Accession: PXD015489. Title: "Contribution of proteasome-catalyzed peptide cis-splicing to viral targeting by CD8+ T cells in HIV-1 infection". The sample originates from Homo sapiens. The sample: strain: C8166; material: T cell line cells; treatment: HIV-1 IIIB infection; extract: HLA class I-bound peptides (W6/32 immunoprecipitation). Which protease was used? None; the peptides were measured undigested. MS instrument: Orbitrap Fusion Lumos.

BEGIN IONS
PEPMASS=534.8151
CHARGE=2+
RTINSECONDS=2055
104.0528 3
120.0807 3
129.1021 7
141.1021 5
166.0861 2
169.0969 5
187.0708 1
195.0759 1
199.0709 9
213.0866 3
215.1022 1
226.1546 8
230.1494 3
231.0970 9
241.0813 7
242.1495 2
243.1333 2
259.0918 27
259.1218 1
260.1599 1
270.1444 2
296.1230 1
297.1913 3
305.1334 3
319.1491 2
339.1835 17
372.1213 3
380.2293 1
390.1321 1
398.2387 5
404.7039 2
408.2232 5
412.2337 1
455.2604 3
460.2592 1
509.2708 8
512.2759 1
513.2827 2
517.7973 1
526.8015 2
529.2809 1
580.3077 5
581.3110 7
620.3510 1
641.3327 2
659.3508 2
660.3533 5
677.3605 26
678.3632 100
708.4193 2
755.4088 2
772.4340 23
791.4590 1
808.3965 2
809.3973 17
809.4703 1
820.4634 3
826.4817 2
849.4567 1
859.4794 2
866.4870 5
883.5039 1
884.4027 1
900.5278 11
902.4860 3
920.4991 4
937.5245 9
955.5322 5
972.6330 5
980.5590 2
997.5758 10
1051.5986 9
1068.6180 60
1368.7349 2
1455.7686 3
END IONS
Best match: APKPKWTQL
Confidence in the match: 0.99
Modified residues: none
Elemental formula: C51H81N13O12
Calculated monoisotopic mass: 1067.6128 Da
Error: +2.7 ppm
Share of listed intensity explained: 29%
Cleavages seen: 6 of 8
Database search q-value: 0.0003
Protein match: Probable RNA/DNA demethylase ALKBH6 (ALKBH6, Q3KRA9)
Residues: 45-53
Neutral mass: 1067.616 Da
Residues the ladder does not order: P4-W6
Explained peaks: 1068.6180 p, 772.4340 y6, 900.5278 y7, 997.5758 y8, 937.5245 b8, 169.0969 b2, 141.1021 a2, 920.4991 b8-NH3, 297.1913 b3, 980.5590 y8-NH3, 755.4088 y6-NH3, 243.1333 y2-NH3, 708.4193 b6, 242.1495 y2-H2O, 809.4703 b7, 260.1599 y2, 529.2809 y4-H2O, 460.2592 b8-H2O²⁺, 883.5039 y7-NH3, 791.4590 b7-H2O
Probable co-eluting peptide: EEMPATKGGF, charge 2, m/z 533.75; its peaks: 166.0861 y1, 259.0918 b2, 390.1321 b3, 408.2232 y4, 509.2708 y5, 580.3077 y6, 677.3605 y7, 808.3965 y8